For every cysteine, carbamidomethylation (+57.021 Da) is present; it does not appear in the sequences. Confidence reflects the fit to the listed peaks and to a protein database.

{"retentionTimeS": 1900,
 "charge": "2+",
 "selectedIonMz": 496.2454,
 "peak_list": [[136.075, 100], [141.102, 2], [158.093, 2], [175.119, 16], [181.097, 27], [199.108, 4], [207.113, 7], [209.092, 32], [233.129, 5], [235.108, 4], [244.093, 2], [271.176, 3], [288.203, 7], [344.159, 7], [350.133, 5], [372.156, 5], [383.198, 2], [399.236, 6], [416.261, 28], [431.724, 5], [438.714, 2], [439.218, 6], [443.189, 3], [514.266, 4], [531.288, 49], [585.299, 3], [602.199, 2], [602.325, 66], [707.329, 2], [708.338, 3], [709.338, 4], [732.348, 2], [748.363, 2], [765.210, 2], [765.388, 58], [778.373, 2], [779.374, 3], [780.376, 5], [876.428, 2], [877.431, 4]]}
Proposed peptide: EPYADQLR [99%]
Chemical formula: C43H66N12O15
Monoisotopic mass: 990.4771 Da
Share of listed intensity explained: 84%
Bonds covered: 7 of 7
Species: Homo sapiens
Measured neutral mass: 990.476 Da
Specificity: one end was not made by the enzyme
Stretches of unproven order: none
Marked peaks: y1 175.12 | y2 288.20 | y3 416.26 | y4 531.29 | y5 602.33 | y6 765.39 | y6++ 383.20 | y7++ 431.72 | y1-NH3 158.09 | y2-NH3 271.18 | y3-NH3 399.24 | y4-NH3 514.27 | y5-NH3 585.30 | y6-NH3 748.36 | b2-H2O 209.09 | b3-H2O 372.16 | b4-H2O 443.19 | a2 199.11 | int(YA-CO) 207.11 | int(YA) 235.11 | int(DQ) 244.09 | int(YAD) 350.13 | imm. Y 136.08

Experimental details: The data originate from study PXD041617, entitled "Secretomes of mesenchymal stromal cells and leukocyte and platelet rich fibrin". Sample origin: Homo sapiens. Conditions of this sample: material: L-PRF conditioned medium; extract: conditioned medium, 3 kDa ultrafiltration. The digest was prepared with trypsin. Instrument used: LTQ Orbitrap Elite. Fragmentation used: HCD.